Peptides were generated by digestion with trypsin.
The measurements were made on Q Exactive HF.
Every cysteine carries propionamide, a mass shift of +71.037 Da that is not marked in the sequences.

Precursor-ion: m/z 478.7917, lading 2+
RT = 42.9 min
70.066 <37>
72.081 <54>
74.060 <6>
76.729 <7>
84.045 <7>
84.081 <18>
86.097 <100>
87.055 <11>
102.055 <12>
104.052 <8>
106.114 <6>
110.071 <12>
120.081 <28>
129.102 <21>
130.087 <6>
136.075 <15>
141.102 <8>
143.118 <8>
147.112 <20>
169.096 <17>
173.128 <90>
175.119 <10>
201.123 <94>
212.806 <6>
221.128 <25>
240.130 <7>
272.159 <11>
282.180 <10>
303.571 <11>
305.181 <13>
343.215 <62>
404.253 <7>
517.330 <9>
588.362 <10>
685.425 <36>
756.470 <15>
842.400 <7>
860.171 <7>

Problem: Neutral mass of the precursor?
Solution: 955.569 Da [(m/z − 1.00728) × 2].

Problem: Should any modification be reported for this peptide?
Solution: No, none to report.

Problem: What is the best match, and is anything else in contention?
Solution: SLAPAIVTGK (prob. 99%)

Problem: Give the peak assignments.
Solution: imm(P) = 70.066; imm(V) = 72.081; imm(T) = 74.060; imm(K-NH3) = 84.081; imm(L/I) = 86.097; y1-H2O = 129.102; y1-NH3 = 130.087; int(AP-CO) = 141.102; y1 = 147.112; int(AP) = 169.096; a2 = 173.128; b2 = 201.123; b3 = 272.159; int(LAP) = 282.180; y3 = 305.181; y7^2 = 343.215; y4 = 404.253; y5 = 517.330; y6 = 588.362; y7 = 685.425; y8 = 756.470

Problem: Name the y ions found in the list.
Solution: y1, y3, y4, y5, y6, y7 and y8.

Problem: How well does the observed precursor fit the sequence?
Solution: Using the theoretical m/z of 478.7924, one obtains an error of -1.4 ppm.